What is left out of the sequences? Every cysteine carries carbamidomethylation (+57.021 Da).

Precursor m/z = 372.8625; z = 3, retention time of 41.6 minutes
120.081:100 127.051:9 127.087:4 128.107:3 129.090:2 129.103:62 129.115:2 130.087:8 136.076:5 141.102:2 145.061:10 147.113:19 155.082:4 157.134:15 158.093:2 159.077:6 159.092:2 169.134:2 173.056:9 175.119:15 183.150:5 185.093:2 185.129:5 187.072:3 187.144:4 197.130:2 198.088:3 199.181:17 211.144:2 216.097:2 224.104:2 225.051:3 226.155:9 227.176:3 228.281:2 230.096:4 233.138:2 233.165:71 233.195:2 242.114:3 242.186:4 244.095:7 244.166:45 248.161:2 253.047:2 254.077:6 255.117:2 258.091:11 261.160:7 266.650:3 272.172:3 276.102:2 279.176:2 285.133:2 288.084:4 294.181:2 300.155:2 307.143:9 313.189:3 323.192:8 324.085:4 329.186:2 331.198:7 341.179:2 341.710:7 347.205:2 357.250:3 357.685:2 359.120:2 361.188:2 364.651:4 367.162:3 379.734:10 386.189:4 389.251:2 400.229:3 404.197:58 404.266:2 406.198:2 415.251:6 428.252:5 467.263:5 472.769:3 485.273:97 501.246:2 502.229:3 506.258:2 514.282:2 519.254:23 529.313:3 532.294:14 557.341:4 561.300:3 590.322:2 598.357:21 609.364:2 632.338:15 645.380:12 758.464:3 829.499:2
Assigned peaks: y1 147.113, y2 307.143, y3 404.197, y4 532.294, y4++ 266.650, y5 645.380, y5++ 323.192, y6 758.464, y6++ 379.734, y7 829.499, y7++ 415.251, y8++ 472.769, b2 173.056, b3 288.084, b4 359.120, y1-H2O 129.103, y1-NH3 130.087, y3-H2O 386.189, y4-H2O 514.282, a2 145.061, int. GDA 244.095, int. DAL 300.155
Candidates, best first: {"DGDALLKPCK": 0.99}
Mods: only the fixed ones | Formula: C47H81N13O16S | Monoisotopic mass: 1115.5645 Da | Mass error: +1.1 ppm | Share of listed intensity explained: 28% | Cleavages seen: 8 of 9 | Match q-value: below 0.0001 | Precursor neutral mass: 1115.566 Da | Order not fixed by the main ion series: D1-G2

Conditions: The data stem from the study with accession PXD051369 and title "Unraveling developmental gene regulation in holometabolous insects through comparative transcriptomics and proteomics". Sample: Bombyx mori. Sample details: material: whole animal; time: pupa, day 3 post-pupation; stage: pupa. The proteins had been digested by trypsin. Data were collected with HCD fragmentation on Orbitrap Exploris 480.